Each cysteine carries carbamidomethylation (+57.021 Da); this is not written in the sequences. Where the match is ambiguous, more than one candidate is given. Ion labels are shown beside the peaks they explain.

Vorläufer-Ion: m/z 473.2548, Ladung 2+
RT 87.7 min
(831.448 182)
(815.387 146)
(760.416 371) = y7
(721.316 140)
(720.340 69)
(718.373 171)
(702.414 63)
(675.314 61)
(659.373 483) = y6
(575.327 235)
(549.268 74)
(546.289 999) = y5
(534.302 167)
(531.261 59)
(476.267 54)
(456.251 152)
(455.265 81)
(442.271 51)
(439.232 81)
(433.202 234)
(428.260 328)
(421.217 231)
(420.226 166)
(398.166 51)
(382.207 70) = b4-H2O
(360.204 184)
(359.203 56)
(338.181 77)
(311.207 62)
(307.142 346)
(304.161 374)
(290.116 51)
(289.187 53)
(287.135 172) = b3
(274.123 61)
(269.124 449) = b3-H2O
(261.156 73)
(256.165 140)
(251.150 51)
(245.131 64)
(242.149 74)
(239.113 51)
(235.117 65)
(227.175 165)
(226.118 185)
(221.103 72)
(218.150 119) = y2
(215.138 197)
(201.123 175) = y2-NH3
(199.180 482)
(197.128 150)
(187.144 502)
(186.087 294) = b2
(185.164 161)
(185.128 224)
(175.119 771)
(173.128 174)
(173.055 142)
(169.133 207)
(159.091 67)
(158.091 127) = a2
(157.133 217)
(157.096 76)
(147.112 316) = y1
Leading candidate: NATLAEQAK [99%]
Mods: none | Mass error: +2.5 ppm | Share of listed intensity explained: 30% | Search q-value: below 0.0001 | Order not shown by the fragments: N1-A2, A5-Q7

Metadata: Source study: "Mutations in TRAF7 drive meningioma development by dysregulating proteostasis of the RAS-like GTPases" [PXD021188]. organism=Homo sapiens. Proteolysis was carried out with trypsin. The mass spectrometer used for acquisition was Q Exactive HF.